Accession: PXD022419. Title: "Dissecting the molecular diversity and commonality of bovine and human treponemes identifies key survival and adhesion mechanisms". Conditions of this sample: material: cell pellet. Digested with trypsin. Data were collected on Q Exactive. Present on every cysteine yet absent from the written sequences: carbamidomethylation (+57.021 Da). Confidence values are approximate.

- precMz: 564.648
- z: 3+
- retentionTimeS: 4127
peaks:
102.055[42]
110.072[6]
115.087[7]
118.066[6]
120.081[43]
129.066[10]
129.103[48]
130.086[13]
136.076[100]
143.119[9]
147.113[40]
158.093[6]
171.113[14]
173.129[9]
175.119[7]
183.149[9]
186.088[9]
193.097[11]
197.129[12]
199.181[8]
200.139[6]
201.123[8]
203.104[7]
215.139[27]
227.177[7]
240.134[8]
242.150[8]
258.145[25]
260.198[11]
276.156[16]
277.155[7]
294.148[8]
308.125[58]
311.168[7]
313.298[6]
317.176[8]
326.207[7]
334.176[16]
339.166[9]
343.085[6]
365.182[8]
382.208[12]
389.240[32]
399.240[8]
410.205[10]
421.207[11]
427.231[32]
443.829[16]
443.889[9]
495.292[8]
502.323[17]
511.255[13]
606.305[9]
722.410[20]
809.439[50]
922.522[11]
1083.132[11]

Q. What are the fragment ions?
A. y1 147.113, y2 276.156, y3 389.240, y4 502.323, y6 722.410, y7 809.439, y8 922.522, b2 171.113, b3 242.150, b5 427.231, y1-H2O 129.103, y1-NH3 130.086, y2-H2O 258.145, b5-NH3 410.205, a2 143.119, internal-GA 129.066, internal-AN-CO 158.093, internal-LS-CO 173.129, internal-AN 186.088, internal-LT-H2O 197.129, internal-LL-CO 199.181, internal-LS 201.123, internal-LT 215.139, internal-LL 227.177, internal-YL 277.155, internal-SGY 308.125, internal-GYL 334.176, internal-LSGY 421.207, immonium E 102.055, immonium Y 136.076

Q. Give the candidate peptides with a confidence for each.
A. IGAANLTELSGYLLEK - confident, 99%

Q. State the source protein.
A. Tetratricopeptide repeat protein (HMPREF9195_01584, A0AA87NQ19, Treponema medium), residues 842 to 857.

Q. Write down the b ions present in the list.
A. b2, b3 and b5.

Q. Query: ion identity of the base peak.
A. m/z: 136.076 | Ion: immonium Y | Description: the immonium ion of tyrosine